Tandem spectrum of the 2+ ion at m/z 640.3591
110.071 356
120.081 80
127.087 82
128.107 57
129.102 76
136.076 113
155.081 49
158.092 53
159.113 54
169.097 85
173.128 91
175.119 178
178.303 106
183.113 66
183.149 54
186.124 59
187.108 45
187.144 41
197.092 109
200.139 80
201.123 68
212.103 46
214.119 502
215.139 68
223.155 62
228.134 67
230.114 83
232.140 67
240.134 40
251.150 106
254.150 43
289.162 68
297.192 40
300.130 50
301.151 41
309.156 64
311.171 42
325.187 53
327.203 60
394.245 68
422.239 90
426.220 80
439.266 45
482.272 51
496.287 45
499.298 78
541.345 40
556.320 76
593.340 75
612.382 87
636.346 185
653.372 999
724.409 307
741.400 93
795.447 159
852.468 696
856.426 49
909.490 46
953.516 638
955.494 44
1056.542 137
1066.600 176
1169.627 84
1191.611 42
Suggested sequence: VNLTGAAPGPGIGR
Match probability: 99%
Modified residues: none
Formula: C55H94N18O17
Calculated mass: 1278.7044 Da
Backbone bonds with an ion: 9 of 13
Taxon: Scylla paramamosain
Order taken from the database: V1-N2, P10-I12
Fragment assignments: 175.119 y1 +R, 232.140 y2 +G, 499.298 y5 +PGI, 556.320 y6 +G, 653.372 y7 +P, 795.447 y9 +AA, 852.468 y10 +G, 953.516 y11 +T, 1066.600 y12 +L, 214.119 b2 +VN, 327.203 b3 +L, 158.092 y1-17, 482.272 y5-17, 636.346 y7-17, 197.092 b2-17, 186.124 a2, 127.087 internal PG-28, 155.081 internal PG, 169.097 internal AP, 187.144 internal LT-28, 200.139 internal NL-28, 212.103 internal GPG, 215.139 internal LT, 228.134 internal NL, 230.114 internal TGA, 240.134 internal AAP, 301.151 internal TGAA, 309.156 internal PGPG, 325.187 internal GPGI, 422.239 internal PGPGI

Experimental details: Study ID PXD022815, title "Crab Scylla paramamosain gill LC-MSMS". The specimen is from Scylla paramamosain. Proteins were subjected to digestion with trypsin. The fragmentation method was HCD, and the measurements were made on Orbitrap Fusion Lumos.